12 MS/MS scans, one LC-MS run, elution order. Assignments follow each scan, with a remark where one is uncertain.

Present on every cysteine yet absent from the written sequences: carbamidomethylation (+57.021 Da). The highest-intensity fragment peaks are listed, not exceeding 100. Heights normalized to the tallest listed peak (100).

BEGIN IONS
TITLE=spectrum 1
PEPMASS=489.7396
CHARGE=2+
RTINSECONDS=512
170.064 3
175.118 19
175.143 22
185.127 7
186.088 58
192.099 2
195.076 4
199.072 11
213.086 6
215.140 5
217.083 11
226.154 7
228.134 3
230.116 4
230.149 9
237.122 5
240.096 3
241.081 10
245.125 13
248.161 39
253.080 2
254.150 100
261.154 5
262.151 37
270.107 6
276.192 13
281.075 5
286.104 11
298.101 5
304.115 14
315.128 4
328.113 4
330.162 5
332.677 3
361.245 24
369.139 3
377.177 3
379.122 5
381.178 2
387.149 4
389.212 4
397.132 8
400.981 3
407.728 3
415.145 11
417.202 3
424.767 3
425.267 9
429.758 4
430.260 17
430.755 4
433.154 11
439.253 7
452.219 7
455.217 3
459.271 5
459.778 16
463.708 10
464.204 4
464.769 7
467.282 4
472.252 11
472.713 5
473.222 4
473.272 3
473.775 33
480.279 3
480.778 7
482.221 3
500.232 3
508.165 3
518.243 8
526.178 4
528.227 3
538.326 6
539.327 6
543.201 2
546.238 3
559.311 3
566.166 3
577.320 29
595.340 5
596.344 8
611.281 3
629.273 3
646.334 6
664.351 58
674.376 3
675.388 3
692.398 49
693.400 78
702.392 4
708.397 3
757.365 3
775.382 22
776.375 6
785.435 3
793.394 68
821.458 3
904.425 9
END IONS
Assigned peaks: 248.161 -> y2 +TK; 361.245 -> y3 +L; 577.320 -> y5 +SE; 664.351 -> y6 +S; 332.677 -> y6++; 793.394 -> y7 +E; 186.088 -> b2 +GQ; 315.128 -> b3 +E; 230.149 -> y2-H2O; 559.311 -> y5-H2O; 775.382 -> y7-H2O; 776.375 -> y7-NH3; 904.425 -> y8-NH3; 298.101 -> b3-NH3; 286.104 -> int. ESS-H2O; 304.115 -> int. ESS; 433.154 -> int. ESSE
Peptide matches:
1. GQESSELTK, probability 75%
2. something unlisted, probability 25%

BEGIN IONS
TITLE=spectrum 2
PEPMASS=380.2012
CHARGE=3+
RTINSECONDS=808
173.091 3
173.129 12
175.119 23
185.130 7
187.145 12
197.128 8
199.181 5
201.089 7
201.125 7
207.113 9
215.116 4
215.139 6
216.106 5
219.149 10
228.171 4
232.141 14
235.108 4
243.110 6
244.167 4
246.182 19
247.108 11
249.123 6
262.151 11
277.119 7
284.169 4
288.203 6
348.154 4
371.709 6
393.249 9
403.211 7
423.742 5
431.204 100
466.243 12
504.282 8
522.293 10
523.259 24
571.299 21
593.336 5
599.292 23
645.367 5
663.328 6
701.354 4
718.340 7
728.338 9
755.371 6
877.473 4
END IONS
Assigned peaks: 246.182 -> y2 +VK; 393.249 -> y3 +F; 197.128 -> y3++; 522.293 -> y4 +E; 593.336 -> y5 +A; 423.742 -> y7++ +RP; 228.171 -> y2-H2O; 504.282 -> y4-H2O; 431.204 -> b3-H2O; 216.106 -> b3-H2O++; 599.292 -> b5-H2O; 728.338 -> b6-H2O; 173.091 -> int. AE-CO; 201.089 -> int. AE; 249.123 -> int. EF-CO; 277.119 -> int. EF; 348.154 -> int. AEF
Peptide matches:
1. EYRPAEFVK, probability 90%
Explained intensity: 47%
Bond coverage: 5 of 8

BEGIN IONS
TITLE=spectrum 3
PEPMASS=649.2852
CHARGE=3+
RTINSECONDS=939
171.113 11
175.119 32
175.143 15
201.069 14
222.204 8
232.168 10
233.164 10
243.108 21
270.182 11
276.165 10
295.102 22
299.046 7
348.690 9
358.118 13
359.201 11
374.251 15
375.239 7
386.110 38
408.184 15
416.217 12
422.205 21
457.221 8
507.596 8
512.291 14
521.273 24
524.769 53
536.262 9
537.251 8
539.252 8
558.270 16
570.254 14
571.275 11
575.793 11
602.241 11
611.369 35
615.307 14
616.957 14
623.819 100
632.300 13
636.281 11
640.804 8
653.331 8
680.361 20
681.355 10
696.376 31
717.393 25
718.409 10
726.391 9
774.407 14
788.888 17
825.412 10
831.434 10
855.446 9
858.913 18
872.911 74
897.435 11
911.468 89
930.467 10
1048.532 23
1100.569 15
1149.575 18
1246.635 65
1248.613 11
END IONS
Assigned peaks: 175.119 -> y1 +R; 276.165 -> y2 +T; 375.239 -> y3 +V; 512.291 -> y4 +H; 611.369 -> y5 +V; 726.391 -> y6 +D; 911.468 -> y8 +GQ; 1048.532 -> y9 +H; 524.769 -> y9++; 1149.575 -> y10 +T; 1246.635 -> y11 +P; 623.819 -> y11++; 680.361 -> y12++ +L; 788.888 -> y14++ +GC; 299.046 -> b2 +MS[Phospho]; 615.307 -> y11-NH3++; 858.913 -> y16-H3PO4++; 201.069 -> b2-H3PO4; 602.241 -> b6-H3PO4
Peptide matches:
1. MS[Phospho]AGCLPTHGQDVHVTR, probability 99%
Explained intensity: 46%
Bond coverage: 13 of 16

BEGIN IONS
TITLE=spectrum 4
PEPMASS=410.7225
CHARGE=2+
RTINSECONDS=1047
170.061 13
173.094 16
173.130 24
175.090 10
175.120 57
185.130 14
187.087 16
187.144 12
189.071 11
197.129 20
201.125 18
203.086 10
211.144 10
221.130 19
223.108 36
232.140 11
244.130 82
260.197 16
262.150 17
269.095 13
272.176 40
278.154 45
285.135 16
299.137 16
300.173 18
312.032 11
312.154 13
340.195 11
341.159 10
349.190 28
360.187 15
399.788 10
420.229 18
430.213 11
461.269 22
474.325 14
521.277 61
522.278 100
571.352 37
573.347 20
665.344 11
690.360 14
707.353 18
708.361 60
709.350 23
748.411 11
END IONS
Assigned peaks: 278.154 -> y2 +MK; 349.190 -> y3 +A; 420.229 -> y4 +A; 521.277 -> y5 +T; 707.353 -> y6 +W; 300.173 -> b2 +LW; 272.176 -> a2; 244.130 -> int. TAA; 430.213 -> int. WTAA
Peptide matches:
1. LWTAAMK, probability 90%
Explained intensity: 30%
Bond coverage: 5 of 6

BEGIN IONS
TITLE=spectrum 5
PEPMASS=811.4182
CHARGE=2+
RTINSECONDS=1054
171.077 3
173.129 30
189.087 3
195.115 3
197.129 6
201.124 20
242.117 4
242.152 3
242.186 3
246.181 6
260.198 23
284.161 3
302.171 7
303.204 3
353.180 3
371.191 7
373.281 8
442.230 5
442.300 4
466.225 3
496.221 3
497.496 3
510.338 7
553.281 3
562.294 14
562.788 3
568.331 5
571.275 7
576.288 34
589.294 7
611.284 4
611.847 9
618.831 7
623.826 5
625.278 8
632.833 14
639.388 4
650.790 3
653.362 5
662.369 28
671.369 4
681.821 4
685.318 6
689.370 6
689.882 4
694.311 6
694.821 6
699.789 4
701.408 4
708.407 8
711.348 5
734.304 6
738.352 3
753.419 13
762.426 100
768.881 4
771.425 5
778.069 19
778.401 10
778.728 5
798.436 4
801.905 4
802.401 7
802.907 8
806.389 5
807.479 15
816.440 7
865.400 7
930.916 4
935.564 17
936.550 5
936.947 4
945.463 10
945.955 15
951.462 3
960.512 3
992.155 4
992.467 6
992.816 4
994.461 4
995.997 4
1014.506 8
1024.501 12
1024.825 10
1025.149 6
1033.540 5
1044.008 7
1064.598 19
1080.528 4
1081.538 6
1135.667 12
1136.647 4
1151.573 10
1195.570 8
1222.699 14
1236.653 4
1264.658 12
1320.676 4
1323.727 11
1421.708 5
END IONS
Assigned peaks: 260.198 -> y2 +LK; 373.281 -> y3 +I; 510.338 -> y4 +H; 639.388 -> y5 +E; 806.389 -> y6 +S[Phospho]; 1033.540 -> y8 +KV; 1320.676 -> y11 +SAE; 1421.708 -> y12 +T; 711.348 -> y12++; 201.124 -> b2 +SL; 302.171 -> b3 +T; 589.294 -> b6 +SAE; 816.440 -> b8 +KV; 625.278 -> b11++ +S[Phospho]EH; 681.821 -> b12++ +I; 738.352 -> b13++ +L; 242.186 -> y2-H2O; 708.407 -> y6-H3PO4; 807.479 -> y7-H3PO4; 935.564 -> y8-H3PO4; 1064.598 -> y9-H3PO4; 1135.667 -> y10-H3PO4; 568.331 -> y10-H3PO4++; 1222.699 -> y11-H3PO4; 611.847 -> y11-H3PO4++; 1323.727 -> y12-H3PO4; 662.369 -> y12-H3PO4++; 284.161 -> b3-H2O; 371.191 -> b4-H2O; 442.230 -> b5-H2O; 571.275 -> b6-H2O; 798.436 -> b8-H2O; 1014.506 -> b10-H3PO4; 1151.573 -> b11-H3PO4; 576.288 -> b11-H3PO4++; 1264.658 -> b12-H3PO4; 632.833 -> b12-H3PO4++; 689.370 -> b13-H3PO4++; 173.129 -> a2; 762.426 -> precursor-H3PO4++; 802.401 -> precursor-H2O++; 802.907 -> precursor-NH3++; 171.077 -> int. TS-H2O; 189.087 -> int. TS
Peptide matches:
1. SLTSAEKVS[Phospho]EHILK, probability 90%
Explained intensity: 63%
Bond coverage: 9 of 13

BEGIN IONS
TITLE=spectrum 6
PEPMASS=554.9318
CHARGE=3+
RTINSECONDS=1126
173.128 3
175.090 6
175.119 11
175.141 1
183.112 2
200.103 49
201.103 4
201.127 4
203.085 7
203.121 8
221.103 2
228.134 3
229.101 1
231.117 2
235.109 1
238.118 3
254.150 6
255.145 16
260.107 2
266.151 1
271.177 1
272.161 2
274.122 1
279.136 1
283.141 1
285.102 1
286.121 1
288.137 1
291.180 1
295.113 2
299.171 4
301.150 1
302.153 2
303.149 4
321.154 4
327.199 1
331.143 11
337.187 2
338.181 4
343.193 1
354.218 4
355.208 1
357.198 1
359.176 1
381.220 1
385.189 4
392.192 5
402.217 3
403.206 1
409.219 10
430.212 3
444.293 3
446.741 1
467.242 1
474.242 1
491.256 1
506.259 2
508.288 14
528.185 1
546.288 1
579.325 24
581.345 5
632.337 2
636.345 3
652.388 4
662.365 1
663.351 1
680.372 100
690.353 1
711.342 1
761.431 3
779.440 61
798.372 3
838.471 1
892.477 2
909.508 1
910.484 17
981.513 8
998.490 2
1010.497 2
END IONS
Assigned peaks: 175.119 -> y1 +R; 444.293 -> y4 +GIV; 581.345 -> y5 +H; 291.180 -> y5++; 652.388 -> y6 +A; 838.471 -> y7 +W; 909.508 -> y8 +A; 285.102 -> b2 +M[Oxidation]H; 528.185 -> b4 +EN; 892.477 -> y8-NH3; 446.741 -> y8-NH3++; 221.103 -> b2-CH4SO
Peptide matches:
1. M[Oxidation]HENPEAWAHGIVR, probability 90%
Explained intensity: 7%
Bond coverage: 8 of 13
Likely co-fragmented peptide: GAAMVTAVAYR/2 at m/z 555.29, with 200.103 -> b3; 331.143 -> b4; 338.181 -> y2; 409.219 -> y3; 430.212 -> b5; 508.288 -> y4; 579.325 -> y5; 680.372 -> y6; 779.440 -> y7; 910.484 -> y8; 981.513 -> y9

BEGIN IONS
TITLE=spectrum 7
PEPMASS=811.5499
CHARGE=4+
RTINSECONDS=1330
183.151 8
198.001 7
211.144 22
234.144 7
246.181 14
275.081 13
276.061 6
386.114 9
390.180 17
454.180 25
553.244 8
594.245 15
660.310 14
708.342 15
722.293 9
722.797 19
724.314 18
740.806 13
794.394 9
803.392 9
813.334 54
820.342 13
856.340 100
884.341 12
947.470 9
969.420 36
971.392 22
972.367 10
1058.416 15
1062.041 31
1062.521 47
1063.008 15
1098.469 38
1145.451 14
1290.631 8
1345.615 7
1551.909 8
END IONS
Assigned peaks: 454.180 -> y3 +CM[Oxidation]K; 553.244 -> y4 +V; 724.314 -> y6 +GN; 884.341 -> y7 +C; 1058.416 -> y9 +SS; 1145.451 -> y10 +S; 594.245 -> b4; 856.340 -> b6 +FD; 969.420 -> b7 +I; 1098.469 -> b8 +E; 722.293 -> b11++ +CNA; 390.180 -> y3-CH4SO; 660.310 -> y6-CH4SO; 820.342 -> y7-CH4SO; 275.081 -> int. CN
Peptide matches:
1. RYCNFDIECNAGDYCCSSSCGNVCM[Oxidation]K, probability 90%
Explained intensity: 50%
Bond coverage: 11 of 25

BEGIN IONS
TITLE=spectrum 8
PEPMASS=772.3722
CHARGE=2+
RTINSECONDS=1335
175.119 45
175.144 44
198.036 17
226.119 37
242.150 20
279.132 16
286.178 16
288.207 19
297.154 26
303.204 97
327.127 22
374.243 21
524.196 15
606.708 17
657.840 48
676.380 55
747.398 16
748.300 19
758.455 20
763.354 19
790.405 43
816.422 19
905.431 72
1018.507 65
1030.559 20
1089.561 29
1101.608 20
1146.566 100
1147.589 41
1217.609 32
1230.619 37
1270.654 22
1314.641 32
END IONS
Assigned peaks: 790.405 -> y7; 905.431 -> y8 +D; 1018.507 -> y9 +I; 1089.561 -> y10 +A; 1146.566 -> y11 +G; 1217.609 -> y12 +A; 1314.641 -> y13 +P; 657.840 -> y13++; 327.127 -> b3 +NDP; 763.354 -> precursor-H2O++; 226.119 -> int. PAG; 242.150 -> int. GAI; 297.154 -> int. PAGA
Peptide matches:
1. NDPAGAIDNAESLRT, probability 99%
Explained intensity: 49%
Bond coverage: 7 of 14

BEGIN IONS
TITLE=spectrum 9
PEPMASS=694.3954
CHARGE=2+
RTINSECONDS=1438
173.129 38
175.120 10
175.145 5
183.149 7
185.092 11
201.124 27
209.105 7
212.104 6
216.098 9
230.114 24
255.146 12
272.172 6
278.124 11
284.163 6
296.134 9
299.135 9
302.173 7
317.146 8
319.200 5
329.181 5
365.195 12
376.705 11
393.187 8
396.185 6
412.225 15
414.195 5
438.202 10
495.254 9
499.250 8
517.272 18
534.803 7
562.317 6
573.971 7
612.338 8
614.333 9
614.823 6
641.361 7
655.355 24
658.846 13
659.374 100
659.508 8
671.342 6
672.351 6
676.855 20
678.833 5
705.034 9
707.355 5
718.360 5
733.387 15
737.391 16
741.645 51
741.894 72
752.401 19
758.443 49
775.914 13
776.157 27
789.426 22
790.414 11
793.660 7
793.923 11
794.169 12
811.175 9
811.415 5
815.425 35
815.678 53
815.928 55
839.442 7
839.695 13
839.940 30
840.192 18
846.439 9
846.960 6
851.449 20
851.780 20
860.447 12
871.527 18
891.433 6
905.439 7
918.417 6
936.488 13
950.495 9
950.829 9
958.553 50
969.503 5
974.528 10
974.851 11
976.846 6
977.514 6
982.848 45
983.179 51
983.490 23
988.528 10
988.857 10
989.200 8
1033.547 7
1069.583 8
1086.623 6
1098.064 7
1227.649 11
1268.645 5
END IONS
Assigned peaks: 562.317 -> y6; 659.374 -> y7 +P; 758.443 -> y8 +V; 871.527 -> y9 +I; 958.553 -> y10 +S; 1086.623 -> y11 +Q; 201.124 -> b2 +SL; 302.173 -> b3 +T; 641.361 -> y7-H2O; 1069.583 -> y11-NH3; 534.803 -> y11-H2O++; 284.163 -> b3-H2O; 412.225 -> b4-H2O; 499.250 -> b5-H2O; 612.338 -> b6-H2O; 173.129 -> a2; 212.104 -> int. AGT-H2O; 216.098 -> int. SAG; 230.114 -> int. AGT; 299.135 -> int. TQS-H2O; 317.146 -> int. TQS; 329.181 -> int. QSI
Peptide matches:
1. SLTQSIVPSAGTVK, probability 98%
Explained intensity: 27%
Bond coverage: 7 of 13

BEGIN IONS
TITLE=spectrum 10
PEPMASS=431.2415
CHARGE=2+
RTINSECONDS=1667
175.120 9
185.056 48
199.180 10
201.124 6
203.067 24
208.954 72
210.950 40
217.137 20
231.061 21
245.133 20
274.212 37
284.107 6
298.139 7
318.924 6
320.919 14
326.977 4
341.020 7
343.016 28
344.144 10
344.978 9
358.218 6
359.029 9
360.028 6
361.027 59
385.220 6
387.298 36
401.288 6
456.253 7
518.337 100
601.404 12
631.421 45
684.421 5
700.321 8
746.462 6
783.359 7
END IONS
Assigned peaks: 175.120 -> y1 +R; 518.337 -> y4 +SKK; 631.421 -> y5 +L; 746.462 -> y6 +D; 231.061 -> b2 +DD; 344.144 -> b3 +L; 203.067 -> a2
Peptide matches:
1. DDLSKKR, probability 50%
2. something unlisted, probability 50%

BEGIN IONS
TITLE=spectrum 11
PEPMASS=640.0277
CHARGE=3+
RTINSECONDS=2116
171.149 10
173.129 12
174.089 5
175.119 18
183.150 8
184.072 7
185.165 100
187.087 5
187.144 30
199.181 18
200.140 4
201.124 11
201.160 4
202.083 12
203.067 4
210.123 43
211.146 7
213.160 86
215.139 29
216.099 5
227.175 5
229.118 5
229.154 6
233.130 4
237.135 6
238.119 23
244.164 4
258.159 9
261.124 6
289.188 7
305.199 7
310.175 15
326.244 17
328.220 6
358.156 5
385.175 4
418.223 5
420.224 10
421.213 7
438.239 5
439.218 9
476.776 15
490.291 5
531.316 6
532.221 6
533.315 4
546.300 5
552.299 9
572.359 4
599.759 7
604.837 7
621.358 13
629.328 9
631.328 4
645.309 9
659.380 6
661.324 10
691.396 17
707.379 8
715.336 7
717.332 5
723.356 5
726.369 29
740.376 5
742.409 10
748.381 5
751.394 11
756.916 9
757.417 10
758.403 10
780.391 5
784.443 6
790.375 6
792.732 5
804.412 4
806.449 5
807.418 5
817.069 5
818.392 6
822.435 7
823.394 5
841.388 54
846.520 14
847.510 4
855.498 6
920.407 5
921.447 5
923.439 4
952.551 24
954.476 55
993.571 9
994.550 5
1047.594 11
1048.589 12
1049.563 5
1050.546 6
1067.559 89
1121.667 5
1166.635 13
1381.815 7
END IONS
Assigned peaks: no assignments
Peptide matches: unidentified

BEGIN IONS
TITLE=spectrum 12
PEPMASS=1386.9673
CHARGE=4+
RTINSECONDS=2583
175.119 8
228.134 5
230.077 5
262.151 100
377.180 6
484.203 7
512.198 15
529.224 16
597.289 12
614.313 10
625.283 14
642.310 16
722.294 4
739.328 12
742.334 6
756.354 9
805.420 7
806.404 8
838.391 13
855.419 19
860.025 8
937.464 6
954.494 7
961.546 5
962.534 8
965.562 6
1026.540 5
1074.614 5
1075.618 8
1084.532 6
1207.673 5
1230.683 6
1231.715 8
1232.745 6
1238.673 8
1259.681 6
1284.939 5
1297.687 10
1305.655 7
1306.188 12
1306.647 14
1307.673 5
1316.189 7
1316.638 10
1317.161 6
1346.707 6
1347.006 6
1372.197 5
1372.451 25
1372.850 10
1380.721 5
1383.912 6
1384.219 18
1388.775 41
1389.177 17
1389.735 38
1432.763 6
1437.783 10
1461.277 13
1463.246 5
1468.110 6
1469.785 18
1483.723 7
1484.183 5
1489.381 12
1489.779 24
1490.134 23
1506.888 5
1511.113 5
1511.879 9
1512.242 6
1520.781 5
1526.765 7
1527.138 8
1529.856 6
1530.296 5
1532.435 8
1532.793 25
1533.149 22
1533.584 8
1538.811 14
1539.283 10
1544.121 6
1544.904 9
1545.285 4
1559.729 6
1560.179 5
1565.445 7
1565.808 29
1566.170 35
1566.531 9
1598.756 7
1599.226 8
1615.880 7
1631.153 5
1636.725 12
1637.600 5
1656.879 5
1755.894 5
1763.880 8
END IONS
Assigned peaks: no assignments
Peptide matches: no peptide assigned

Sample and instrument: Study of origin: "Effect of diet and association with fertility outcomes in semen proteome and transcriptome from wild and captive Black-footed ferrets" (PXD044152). The material is from Mustela nigripes. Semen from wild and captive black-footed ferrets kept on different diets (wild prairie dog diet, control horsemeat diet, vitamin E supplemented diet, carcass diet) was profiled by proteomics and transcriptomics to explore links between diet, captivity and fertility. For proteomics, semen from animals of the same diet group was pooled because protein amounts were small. Sample conditions: material: semen (pooled by diet group); method: C18 nanoLC 60 min, Orbitrap Exploris 480, data-dependent acquisition. Cleaved with trypsin.